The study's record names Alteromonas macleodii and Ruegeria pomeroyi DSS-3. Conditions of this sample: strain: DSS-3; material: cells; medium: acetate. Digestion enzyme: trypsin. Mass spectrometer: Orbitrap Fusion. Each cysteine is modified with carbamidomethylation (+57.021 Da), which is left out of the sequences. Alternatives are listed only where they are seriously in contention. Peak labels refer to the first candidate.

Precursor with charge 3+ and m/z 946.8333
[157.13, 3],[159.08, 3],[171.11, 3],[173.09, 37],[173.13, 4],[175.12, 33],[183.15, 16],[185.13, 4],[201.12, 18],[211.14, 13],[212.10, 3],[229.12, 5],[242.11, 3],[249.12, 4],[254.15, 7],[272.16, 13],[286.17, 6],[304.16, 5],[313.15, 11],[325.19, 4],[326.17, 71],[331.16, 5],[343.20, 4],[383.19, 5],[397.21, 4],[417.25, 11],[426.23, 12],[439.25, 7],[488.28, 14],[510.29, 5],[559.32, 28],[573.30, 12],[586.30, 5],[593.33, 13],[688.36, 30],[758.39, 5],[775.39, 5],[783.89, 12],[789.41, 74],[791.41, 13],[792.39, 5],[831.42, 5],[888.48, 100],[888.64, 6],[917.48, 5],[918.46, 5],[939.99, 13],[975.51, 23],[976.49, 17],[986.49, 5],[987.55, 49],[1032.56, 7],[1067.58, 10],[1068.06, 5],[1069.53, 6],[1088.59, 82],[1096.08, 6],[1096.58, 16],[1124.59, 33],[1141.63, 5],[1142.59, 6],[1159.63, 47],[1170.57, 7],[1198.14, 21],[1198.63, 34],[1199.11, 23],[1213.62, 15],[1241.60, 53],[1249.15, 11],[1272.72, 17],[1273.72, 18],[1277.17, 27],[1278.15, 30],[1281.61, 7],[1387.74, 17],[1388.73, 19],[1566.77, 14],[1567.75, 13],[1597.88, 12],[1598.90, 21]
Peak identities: nothing assigned
Rank 1: no reliable match